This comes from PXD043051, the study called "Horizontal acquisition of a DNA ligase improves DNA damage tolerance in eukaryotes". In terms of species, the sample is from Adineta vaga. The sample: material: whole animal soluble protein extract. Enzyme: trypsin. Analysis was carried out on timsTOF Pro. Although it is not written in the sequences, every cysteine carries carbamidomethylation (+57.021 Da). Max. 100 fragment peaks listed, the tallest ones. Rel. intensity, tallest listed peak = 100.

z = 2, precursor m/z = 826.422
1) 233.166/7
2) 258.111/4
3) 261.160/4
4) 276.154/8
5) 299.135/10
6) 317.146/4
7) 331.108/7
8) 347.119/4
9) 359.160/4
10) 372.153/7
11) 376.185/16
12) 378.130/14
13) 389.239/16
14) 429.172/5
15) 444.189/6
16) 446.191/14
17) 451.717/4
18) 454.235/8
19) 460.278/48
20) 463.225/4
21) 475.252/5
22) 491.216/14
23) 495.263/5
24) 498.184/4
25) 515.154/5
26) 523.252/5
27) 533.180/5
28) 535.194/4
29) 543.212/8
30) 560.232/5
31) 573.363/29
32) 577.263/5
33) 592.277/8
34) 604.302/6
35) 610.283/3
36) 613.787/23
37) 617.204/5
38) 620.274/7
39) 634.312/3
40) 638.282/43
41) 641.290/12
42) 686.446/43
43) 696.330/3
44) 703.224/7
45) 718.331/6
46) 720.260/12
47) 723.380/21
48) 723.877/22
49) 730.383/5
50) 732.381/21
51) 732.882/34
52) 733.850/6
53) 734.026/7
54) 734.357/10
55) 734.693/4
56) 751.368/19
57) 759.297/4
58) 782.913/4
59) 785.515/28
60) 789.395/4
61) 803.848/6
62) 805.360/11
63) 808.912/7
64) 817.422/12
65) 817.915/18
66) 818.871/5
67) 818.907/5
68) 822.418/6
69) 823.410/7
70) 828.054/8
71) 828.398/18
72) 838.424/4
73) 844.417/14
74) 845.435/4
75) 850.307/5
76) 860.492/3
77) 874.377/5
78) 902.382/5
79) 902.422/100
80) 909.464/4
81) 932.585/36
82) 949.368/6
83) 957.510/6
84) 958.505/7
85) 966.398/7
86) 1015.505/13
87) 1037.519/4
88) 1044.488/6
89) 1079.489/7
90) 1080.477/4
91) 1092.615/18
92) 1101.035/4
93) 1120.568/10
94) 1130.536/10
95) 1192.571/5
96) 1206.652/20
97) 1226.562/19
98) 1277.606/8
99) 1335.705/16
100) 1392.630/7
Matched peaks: 258.111 internal-QE | 276.154 y2 | 299.135 b3-H2O | 317.146 b3 | 372.153 internal-QEN | 389.239 y3 | 446.191 b4 | 460.278 y4 | 543.212 b5-NH3 | 560.232 b5 | 573.363 y5 | 686.446 y6 | 703.224 b6-NH3 | 720.260 b6 | 723.380 y12-H2O 2+ | 723.877 y12-NH3 2+ | 732.381 y12 2+ | 732.882 y12 2+ M+1 | 782.913 y13 2+ | 785.515 y7 | 817.422 precursor-H2O 2+ | 817.915 precursor-NH3 2+ | 850.307 b7-NH3 | 932.585 y8 | 949.368 b8-NH3 | 966.398 b8 | 1079.489 b9 | 1092.615 y9 | 1192.571 b10 | 1206.652 y10 | 1335.705 y11
Peptide call: STQENCFVLIALEK, tentative; STQENCFVLLALEK, tentative
Measured neutral mass: 1650.829 Da